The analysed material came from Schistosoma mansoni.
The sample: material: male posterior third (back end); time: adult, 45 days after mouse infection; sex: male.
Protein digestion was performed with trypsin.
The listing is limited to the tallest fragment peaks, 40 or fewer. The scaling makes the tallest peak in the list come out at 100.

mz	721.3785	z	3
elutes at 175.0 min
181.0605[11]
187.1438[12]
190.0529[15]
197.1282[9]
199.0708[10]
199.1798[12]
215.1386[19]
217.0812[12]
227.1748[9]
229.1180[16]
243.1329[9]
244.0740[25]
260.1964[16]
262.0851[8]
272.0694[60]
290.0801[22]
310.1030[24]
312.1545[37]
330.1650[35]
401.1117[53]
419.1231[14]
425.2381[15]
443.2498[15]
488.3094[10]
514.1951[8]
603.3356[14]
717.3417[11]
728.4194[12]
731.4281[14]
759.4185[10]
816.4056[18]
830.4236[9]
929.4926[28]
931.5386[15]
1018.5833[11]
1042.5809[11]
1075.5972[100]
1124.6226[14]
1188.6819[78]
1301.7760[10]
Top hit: EC[+57.0215]EIIDTILGSSLKDEVLK, probability 99%
Formula: C93H160N22O34S
Calculated mass: 2161.1188 Da
Precursor mass error: -2.4 ppm
Matched intensity: 77%
Bond coverage: 12 of 18
Taxon: Schistosoma mansoni
What each peak is:
m/z 187.14: int. TI-CO
m/z 197.13: int. TI-H2O
m/z 199.07: int. DT-H2O
m/z 199.18: int. II-CO
m/z 215.14: int. TI
m/z 217.08: int. DT
m/z 227.17: int. II
m/z 229.12: int. ID
m/z 243.13: int. EI
m/z 260.20: y2
m/z 262.09: a2
m/z 272.07: b2-H2O
m/z 290.08: b2
m/z 312.15: int. IDT-H2O
m/z 330.17: int. IDT
m/z 401.11: b3-H2O
m/z 419.12: b3
m/z 443.25: int. IIDT
m/z 488.31: y4
m/z 514.20: b4-H2O
m/z 603.34: y5
m/z 731.43: y6
m/z 759.42: y14++
m/z 931.54: y8
m/z 1018.58: y9
m/z 1075.60: y10
m/z 1188.68: y11
m/z 1301.78: y12